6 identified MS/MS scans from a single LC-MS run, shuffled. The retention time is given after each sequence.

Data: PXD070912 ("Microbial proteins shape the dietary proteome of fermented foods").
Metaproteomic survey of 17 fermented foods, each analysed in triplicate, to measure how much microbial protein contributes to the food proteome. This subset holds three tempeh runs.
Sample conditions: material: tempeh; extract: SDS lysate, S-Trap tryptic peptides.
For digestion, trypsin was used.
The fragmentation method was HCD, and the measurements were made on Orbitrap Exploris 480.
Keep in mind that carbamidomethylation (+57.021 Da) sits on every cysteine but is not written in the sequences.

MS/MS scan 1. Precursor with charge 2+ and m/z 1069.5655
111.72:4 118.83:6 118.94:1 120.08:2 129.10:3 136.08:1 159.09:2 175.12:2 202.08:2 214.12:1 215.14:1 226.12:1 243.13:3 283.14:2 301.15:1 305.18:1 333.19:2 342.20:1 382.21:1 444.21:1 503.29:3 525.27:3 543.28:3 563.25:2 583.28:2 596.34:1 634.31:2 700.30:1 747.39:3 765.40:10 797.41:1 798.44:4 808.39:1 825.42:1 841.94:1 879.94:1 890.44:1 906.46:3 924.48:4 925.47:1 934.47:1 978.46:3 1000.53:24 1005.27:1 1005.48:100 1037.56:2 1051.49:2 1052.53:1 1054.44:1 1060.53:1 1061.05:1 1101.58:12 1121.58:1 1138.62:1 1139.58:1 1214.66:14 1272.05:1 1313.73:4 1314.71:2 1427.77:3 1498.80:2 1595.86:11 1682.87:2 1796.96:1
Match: ELVNSPANVLTPGVLAEEASK
Posterior probability: 99%
Ion assignments:
m/z 129.10: y1-H2O
m/z 215.14: a2
m/z 243.13: b2
m/z 283.14: internal PAN
m/z 301.15: internal VNS
m/z 305.18: y3
m/z 342.20: b3
m/z 382.21: internal PANV
m/z 525.27: b5-H2O
m/z 543.28: b5
m/z 596.34: internal PANVLT
m/z 634.31: y6
m/z 747.39: y7
m/z 797.41: a8
m/z 798.44: y16^2
m/z 808.39: b8-NH3
m/z 825.42: b8
m/z 841.94: y17^2
m/z 906.46: b9-H2O
m/z 924.48: b9
m/z 1000.53: y10
m/z 1037.56: b10
m/z 1061.05: precursor-NH3^2
m/z 1101.58: y11
m/z 1121.58: b11-NH3
m/z 1138.62: b11
m/z 1214.66: y12
m/z 1313.73: y13
m/z 1427.77: y14
m/z 1498.80: y15
m/z 1595.86: y16
m/z 1682.87: y17
m/z 1796.96: y18
Elution time: 91.3 minutes

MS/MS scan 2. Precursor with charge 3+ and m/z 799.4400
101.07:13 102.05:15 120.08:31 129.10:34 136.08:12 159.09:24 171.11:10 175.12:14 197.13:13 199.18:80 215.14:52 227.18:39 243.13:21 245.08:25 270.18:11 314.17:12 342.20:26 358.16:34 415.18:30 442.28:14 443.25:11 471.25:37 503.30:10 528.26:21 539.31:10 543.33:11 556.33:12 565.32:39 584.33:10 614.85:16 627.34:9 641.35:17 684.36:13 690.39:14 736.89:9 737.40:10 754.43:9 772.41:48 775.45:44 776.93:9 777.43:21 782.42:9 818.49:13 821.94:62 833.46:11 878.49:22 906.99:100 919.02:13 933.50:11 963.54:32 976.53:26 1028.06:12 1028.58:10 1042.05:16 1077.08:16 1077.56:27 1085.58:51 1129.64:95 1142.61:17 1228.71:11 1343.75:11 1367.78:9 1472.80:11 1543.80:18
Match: LLDELGIVAEDVPVDKFTPLGR
Posterior probability: 99%
Ion assignments:
m/z 102.05: imm. E
m/z 120.08: imm. F
m/z 171.11: internal LG
m/z 175.12: y1
m/z 197.13: internal VP
m/z 199.18: a2
m/z 215.14: internal EL-CO
m/z 227.18: b2
m/z 243.13: internal EL
m/z 245.08: internal DE
m/z 270.18: internal GIV
m/z 342.20: b3
m/z 358.16: internal LDE
m/z 415.18: internal DELG
m/z 442.28: y4
m/z 471.25: b4
m/z 543.33: y5
m/z 556.33: a5
m/z 565.32: y10^2
m/z 584.33: b5
m/z 614.85: y11^2
m/z 641.35: b6
m/z 690.39: y6
m/z 736.89: y13^2
m/z 737.40: y13^2 iso1
m/z 754.43: b7
m/z 772.41: y14^2
m/z 818.49: y7
m/z 821.94: y15^2
m/z 878.49: y16^2
m/z 906.99: y17^2
m/z 933.50: y8
m/z 963.54: y18^2
m/z 1028.06: y19^2
m/z 1085.58: y20^2
m/z 1129.64: y10
m/z 1228.71: y11
m/z 1343.75: y12
m/z 1472.80: y13
m/z 1543.80: y14
Elution time: 108.3 minutes

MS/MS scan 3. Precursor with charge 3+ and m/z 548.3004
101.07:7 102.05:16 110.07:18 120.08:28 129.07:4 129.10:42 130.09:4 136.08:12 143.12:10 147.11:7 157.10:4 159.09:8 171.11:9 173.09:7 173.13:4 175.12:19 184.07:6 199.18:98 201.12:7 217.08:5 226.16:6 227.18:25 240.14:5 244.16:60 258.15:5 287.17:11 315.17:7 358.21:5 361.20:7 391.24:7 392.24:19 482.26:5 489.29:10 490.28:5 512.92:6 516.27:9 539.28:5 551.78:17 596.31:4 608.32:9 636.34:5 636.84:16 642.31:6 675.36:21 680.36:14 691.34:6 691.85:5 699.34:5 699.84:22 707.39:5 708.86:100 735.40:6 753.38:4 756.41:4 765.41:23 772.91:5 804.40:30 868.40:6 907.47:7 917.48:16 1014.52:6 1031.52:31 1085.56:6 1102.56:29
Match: LLGSGLANLEGEKWR
Posterior probability: 99%
Ion assignments:
m/z 102.05: imm. E
m/z 143.12: internal LG-CO
m/z 159.09: imm. W
m/z 171.11: internal LG
m/z 175.12: y1
m/z 199.18: a2
m/z 227.18: b2
m/z 240.14: internal EK-H2O
m/z 258.15: internal EK
m/z 315.17: internal GEK
m/z 361.20: y2
m/z 489.29: y3
m/z 516.27: y8^2
m/z 551.78: y9^2
m/z 608.32: y10^2
m/z 636.84: y11^2
m/z 675.36: y5
m/z 680.36: y12^2
m/z 708.86: y13^2
m/z 756.41: y14-H2O^2
m/z 765.41: y14^2
m/z 804.40: y6
m/z 917.48: y7
m/z 1031.52: y8
m/z 1102.56: y9
Elution time: 70.8 minutes

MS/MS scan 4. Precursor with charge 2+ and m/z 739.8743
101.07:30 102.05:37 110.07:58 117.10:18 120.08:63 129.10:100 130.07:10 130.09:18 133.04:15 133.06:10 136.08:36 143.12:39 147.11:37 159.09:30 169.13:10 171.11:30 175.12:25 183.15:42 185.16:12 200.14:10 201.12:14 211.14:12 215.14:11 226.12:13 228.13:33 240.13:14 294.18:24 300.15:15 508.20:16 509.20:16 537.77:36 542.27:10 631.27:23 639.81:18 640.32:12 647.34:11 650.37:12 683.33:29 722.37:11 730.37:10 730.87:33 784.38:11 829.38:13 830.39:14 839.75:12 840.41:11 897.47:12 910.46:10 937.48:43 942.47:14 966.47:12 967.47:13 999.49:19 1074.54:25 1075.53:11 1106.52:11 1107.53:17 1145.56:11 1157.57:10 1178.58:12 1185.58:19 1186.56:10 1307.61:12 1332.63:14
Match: LSGFHGTELGWFK
Posterior probability: 99%
Ion assignments:
m/z 102.05: imm. E
m/z 110.07: imm. H
m/z 120.08: imm. F
m/z 129.10: y1-H2O
m/z 130.09: y1-NH3
m/z 143.12: internal LG-CO
m/z 147.11: y1
m/z 159.09: imm. W
m/z 171.11: internal LG
m/z 201.12: b2
m/z 240.13: b3-H2O
m/z 294.18: y2
m/z 300.15: b6^2
m/z 537.77: y9^2
m/z 542.27: b5
m/z 639.81: y11^2
m/z 650.37: y5
m/z 683.33: y12^2
m/z 730.87: precursor-H2O^2
m/z 829.38: b8
m/z 937.48: y8
m/z 942.47: b9
m/z 999.49: b10
m/z 1074.54: y9
m/z 1157.57: a11
m/z 1185.58: b11
m/z 1332.63: b12
Elution time: 74.7 minutes

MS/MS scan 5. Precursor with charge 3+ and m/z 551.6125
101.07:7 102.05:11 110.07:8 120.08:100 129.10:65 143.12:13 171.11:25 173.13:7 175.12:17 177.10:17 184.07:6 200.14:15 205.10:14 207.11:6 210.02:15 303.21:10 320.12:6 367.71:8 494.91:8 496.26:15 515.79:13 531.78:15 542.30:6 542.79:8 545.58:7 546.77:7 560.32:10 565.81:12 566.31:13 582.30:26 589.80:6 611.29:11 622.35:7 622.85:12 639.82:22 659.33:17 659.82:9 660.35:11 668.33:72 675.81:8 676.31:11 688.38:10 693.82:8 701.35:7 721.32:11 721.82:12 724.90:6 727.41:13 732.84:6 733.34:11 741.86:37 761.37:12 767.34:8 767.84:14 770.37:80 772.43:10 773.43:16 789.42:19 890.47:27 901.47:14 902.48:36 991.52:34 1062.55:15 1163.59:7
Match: LGFGDTATTTQQEKR
Posterior probability: 99%
Ion assignments:
m/z 101.07: imm. Q
m/z 102.05: imm. E
m/z 120.08: imm. F
m/z 143.12: a2
m/z 171.11: b2
m/z 175.12: y1
m/z 177.10: internal GF-CO
m/z 205.10: internal GF
m/z 303.21: y2
m/z 320.12: internal FGD
m/z 494.91: y13^3
m/z 496.26: y8^2
m/z 531.78: y9^2
m/z 542.30: y4-H2O
m/z 560.32: y4
m/z 582.30: y10^2
m/z 639.82: y11^2
m/z 659.82: y12-NH3^2
m/z 668.33: y12^2
m/z 688.38: y5
m/z 741.86: y13^2
m/z 761.37: y14-H2O^2
m/z 770.37: y14^2
m/z 789.42: y6
m/z 890.47: y7
m/z 991.52: y8
m/z 1062.55: y9
m/z 1163.59: y10
Elution time: 42.8 minutes

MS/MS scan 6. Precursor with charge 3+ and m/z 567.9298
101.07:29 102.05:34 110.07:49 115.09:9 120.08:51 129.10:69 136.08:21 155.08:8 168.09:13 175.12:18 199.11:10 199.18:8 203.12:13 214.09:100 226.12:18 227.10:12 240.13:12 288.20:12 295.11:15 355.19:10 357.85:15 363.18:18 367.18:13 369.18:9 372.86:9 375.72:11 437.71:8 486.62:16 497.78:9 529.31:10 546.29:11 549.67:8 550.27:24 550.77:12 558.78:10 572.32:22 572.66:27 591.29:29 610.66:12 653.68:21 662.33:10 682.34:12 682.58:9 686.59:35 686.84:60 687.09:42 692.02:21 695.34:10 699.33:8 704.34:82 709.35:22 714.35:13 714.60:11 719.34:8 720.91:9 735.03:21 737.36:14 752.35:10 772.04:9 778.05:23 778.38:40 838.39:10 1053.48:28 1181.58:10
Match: FM(ox)PEKGSAEYEELR
Posterior probability: 99%
Ion assignments:
m/z 102.05: imm. E
m/z 120.08: imm. F
m/z 136.08: imm. Y
m/z 175.12: y1
m/z 288.20: y2
m/z 295.11: b2
m/z 546.29: y4
m/z 591.29: y10^2
m/z 695.34: y12-H2O^2
m/z 704.34: y12^2
m/z 709.35: y5
m/z 838.39: y6
m/z 1053.48: y9
m/z 1181.58: y10
Elution time: 46.8 minutes